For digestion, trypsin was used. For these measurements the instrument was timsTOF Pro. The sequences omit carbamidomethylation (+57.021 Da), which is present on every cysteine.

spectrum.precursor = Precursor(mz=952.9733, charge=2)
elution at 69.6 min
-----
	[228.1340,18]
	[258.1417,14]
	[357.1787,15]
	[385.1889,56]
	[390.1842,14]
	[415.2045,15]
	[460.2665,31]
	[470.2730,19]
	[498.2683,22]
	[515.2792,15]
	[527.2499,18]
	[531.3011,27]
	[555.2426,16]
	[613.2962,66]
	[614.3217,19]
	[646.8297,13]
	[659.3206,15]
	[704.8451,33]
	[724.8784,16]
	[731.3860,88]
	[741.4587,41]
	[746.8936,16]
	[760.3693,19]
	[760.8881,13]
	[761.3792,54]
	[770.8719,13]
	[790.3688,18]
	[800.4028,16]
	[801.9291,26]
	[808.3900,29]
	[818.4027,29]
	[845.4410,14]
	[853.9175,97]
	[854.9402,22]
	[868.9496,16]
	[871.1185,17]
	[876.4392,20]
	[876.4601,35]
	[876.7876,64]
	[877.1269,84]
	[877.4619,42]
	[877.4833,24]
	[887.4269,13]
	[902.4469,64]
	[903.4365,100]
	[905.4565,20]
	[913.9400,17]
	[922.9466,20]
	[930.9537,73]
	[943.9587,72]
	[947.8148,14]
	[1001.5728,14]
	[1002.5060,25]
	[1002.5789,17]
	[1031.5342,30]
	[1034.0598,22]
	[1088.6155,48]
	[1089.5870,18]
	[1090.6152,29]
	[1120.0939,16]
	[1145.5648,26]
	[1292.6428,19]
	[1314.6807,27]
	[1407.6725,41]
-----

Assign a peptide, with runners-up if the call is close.
TPWIDFNKGDAEAWVR [confident]

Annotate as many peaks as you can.
y(3)+ at 460.2665, y(4)+ at 531.3011, y(6)+ at 731.3860, y(8)+ at 903.4365, y(9)+ at 1031.5342, y(10)+ at 1145.5648, y(11)+ at 1292.6428, y(11)++ at 646.8297, y(12)+ at 1407.6725, y(13)++ at 760.8881, y(14)++ at 853.9175, y(15)++ at 902.4469, b(3)+ at 385.1889, b(4)+ at 498.2683, b(5)+ at 613.2962, b(6)+ at 760.3693, b(8)+ at 1002.5060, parent-H2O++ at 943.9587, internal-PWIDF at 659.3206

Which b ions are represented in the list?
b3, b4, b5, b6 and b8.